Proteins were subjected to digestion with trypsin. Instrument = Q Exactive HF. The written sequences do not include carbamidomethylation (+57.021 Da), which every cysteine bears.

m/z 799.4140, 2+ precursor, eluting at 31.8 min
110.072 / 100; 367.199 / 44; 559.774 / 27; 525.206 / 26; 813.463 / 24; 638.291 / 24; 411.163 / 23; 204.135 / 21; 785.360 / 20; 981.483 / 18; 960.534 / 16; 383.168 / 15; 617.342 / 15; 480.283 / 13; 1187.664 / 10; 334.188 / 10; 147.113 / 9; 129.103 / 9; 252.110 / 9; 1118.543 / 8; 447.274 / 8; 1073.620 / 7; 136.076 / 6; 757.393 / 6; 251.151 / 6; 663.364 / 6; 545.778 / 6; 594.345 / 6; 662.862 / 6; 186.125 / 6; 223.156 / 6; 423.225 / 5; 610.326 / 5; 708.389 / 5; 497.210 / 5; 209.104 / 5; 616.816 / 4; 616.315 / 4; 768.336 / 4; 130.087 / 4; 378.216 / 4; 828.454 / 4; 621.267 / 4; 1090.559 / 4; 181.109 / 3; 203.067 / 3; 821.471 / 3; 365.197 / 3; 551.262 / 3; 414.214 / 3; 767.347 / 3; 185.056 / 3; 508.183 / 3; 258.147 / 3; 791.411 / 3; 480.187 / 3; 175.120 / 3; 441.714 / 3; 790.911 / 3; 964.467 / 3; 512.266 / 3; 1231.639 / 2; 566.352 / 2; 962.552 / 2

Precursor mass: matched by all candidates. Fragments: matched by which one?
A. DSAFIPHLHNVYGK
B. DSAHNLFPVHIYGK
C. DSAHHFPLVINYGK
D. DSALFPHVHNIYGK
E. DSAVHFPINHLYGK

Choice B, DSAHNLFPVHIYGK.

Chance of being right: 0.99
Assigned peaks: 147.113 -> y_1 | 204.135 -> y_2 | 367.199 -> y_3 | 480.283 -> y_4 | 617.342 -> y_5 | 813.463 -> y_7 | 960.534 -> y_8 | 1073.620 -> y_9 | 1187.664 -> y_10 | 662.862 -> y_11(2+) | 203.067 -> b_2 | 411.163 -> b_4 | 525.206 -> b_5 | 638.291 -> b_6 | 785.360 -> b_7 | 441.714 -> b_8(2+) | 981.483 -> b_9 | 1118.543 -> b_10 | 559.774 -> b_10(2+) | 616.315 -> b_11(2+) | 129.103 -> y_1-H2O | 130.087 -> y_1-NH3 | 186.125 -> y_2-H2O | 185.056 -> b_2-H2O | 508.183 -> b_5-NH3 | 621.267 -> b_6-NH3 | 767.347 -> b_7-H2O | 768.336 -> b_7-NH3 | 551.262 -> b_10-NH3(2+) | 383.168 -> a_4 | 497.210 -> a_5 | 181.109 -> internal AH-CO | 209.104 -> internal AH | 223.156 -> internal HI-CO | 251.151 -> internal HI | 252.110 -> internal HN | 334.188 -> internal PVH | 365.197 -> internal HNL | 414.214 -> internal HIY | 447.274 -> internal PVHI | 512.266 -> internal HNLF | 110.072 -> imm H | 136.076 -> imm Y | 616.816 -> b_11(2+) isotope | 663.364 -> y_11(2+) isotope